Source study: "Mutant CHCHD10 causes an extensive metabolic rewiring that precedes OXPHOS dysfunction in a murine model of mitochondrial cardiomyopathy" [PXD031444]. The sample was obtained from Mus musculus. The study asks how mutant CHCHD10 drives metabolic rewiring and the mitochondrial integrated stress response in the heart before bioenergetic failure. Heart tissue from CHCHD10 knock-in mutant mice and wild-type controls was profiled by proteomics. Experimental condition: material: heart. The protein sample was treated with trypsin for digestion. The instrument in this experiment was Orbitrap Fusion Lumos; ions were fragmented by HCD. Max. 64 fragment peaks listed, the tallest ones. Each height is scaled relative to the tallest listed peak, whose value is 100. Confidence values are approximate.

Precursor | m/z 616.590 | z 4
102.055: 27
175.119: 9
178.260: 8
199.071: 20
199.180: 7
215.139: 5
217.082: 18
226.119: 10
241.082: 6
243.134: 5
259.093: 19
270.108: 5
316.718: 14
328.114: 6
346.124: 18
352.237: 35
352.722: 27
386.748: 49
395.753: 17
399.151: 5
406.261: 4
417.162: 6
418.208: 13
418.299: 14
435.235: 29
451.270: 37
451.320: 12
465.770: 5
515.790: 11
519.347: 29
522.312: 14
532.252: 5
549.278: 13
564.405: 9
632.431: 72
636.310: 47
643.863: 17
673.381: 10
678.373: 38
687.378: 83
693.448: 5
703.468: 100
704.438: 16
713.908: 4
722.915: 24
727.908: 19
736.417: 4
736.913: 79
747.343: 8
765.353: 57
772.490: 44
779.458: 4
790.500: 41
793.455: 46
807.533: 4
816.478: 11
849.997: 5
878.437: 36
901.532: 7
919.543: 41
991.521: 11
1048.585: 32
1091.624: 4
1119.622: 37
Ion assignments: 175.119 (y1), 435.235 (y3), 549.278 (y4), 636.310 (y5), 765.353 (y6), 878.437 (y7), 991.521 (y8), 704.438 (b3), 352.722 (b3++), 465.770 (b5++), 522.312 (b6++), 643.863 (b8++), 687.378 (b9++), 736.913 (b10++), 793.455 (b11++), 849.997 (b12++), 418.208 (y3-NH3), 532.252 (y4-NH3), 747.343 (y6-H2O), 678.373 (b9-H2O++), 727.908 (b10-H2O++), 199.071 (int ES-H2O), 215.139 (int EL-CO), 217.082 (int ES), 243.134 (int EL), 102.055 (Imm-E)
Suggested sequence: RK(+304.21)DPELWGSVLLESNPYR [confident]
Modifications: a TMTpro tag on K2; Molecular formula: C105[13C]7H176N28[15N]2O32; Theoretical neutral mass: 2462.3242 Da; Explained intensity: 46%; Cleavages seen: 12 of 17; Measured neutral mass: 2462.331 Da